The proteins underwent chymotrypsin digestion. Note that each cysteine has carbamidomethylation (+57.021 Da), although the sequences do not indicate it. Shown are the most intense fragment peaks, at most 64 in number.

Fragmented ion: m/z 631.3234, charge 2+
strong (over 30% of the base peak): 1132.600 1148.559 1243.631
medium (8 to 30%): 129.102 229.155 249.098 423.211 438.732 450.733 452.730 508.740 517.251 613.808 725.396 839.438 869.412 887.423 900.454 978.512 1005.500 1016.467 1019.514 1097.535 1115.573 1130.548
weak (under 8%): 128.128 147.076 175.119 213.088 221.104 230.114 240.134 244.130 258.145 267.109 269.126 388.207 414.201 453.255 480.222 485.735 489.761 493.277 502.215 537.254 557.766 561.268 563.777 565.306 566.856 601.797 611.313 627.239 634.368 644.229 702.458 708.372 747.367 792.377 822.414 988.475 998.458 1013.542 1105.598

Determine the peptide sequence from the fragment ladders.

Precursor m/z 631.3234 at 2+ works out to 1260.632 Da neutral mass.

Beginning at water plus a proton (19.018), read the y ions from the C-terminus:
y2 229.155: +210.137 = maybe L/I + P; order not shown
y? 725.396: +496.241 = a stretch of undetermined residues
y? 839.438: +114.042 = N
y? 1132.600: +293.162 = maybe H + R; order not shown
Last y ion to whole peptide (MH+): 129.04 = E

b series | from N-terminus | start H+ (1.007):
b2 267.109: +266.102 = maybe E + H; order not shown
b3 423.211: +156.102 = R
b4 537.254: +114.043 = N
b? 1130.548: +593.294 = a stretch of undetermined residues
Spacing between the final b ion and MH+ minus water: 113.08 = L/I

Across the two ladders, b 267.109 to the complement of y 1132.600: 137.06 = H
Across the two ladders, b 1130.548 to the complement of y 229.155: 97.06 = P

Partial sequence: EHRN[496.241]PL. L stands for leucine or isoleucine, which have the same mass.

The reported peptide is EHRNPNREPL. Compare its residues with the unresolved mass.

PNRE accounts for the 496.241 gap (calc. 496.239).
The whole peptide comes to 1260.632 Da, against 1260.632 measured.

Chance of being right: 99%
Assigned peaks: 229.155 y2, 249.098 b2-H2O, 267.109 b2, 423.211 b3, 452.730 b7^2, 489.761 y8-NH3^2, 508.740 b8-NH3^2, 517.251 b8^2, 537.254 b4, 611.313 y5-NH3, 708.372 y6-NH3, 725.396 y6, 822.414 y7-NH3, 839.438 y7, 887.423 b7-NH3, 978.512 y8-NH3, 1016.467 b8-NH3, 1115.573 y9-NH3, 1130.548 b9, 1132.600 y9